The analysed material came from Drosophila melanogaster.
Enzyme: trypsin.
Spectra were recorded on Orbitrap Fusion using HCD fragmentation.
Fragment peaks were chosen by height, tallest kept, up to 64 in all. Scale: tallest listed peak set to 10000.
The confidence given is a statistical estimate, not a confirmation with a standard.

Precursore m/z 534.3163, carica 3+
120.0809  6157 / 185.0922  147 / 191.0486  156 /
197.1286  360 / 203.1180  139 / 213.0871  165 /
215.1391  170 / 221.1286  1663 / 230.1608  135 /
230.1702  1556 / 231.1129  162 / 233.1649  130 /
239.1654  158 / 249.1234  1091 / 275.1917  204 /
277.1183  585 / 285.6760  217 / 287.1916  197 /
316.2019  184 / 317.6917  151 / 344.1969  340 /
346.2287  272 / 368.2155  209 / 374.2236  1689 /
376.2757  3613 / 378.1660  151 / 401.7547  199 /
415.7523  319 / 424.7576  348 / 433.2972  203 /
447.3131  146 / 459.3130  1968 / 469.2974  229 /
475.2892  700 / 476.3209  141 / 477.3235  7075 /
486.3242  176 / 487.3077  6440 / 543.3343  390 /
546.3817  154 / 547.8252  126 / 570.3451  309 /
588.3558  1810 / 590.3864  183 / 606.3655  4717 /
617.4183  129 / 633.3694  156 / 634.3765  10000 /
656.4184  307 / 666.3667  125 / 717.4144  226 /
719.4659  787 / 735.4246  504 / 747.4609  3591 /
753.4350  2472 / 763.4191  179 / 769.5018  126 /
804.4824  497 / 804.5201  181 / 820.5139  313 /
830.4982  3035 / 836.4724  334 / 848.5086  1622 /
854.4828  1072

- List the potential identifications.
  1) [TMT6plex]-GSIFLTFETK[TMT6plex], firm, 99%

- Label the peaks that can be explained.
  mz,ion
120.0809,F immonium
197.1286,LT-H2O internal
215.1391,LT internal
221.1286,TF-CO internal
230.1608,y2-H2O++
230.1702,tag ion
231.1129,TF-H2O internal
239.1654,y2++
249.1234,TF internal
277.1183,FE internal
287.1916,b1
346.2287,a2
368.2155,y4-H2O++
374.2236,b2
376.2757,y1
378.1660,TFE internal
459.3130,a3
469.2974,b3-H2O
475.2892,IFLT internal
477.3235,y2
487.3077,b3
588.3558,y3-H2O
606.3655,y3
634.3765,b4
719.4659,a5
735.4246,y4-H2O
747.4609,b5
753.4350,y4
820.5139,a6
830.4982,b6-H2O
836.4724,y5-H2O
848.5086,b6
854.4828,y5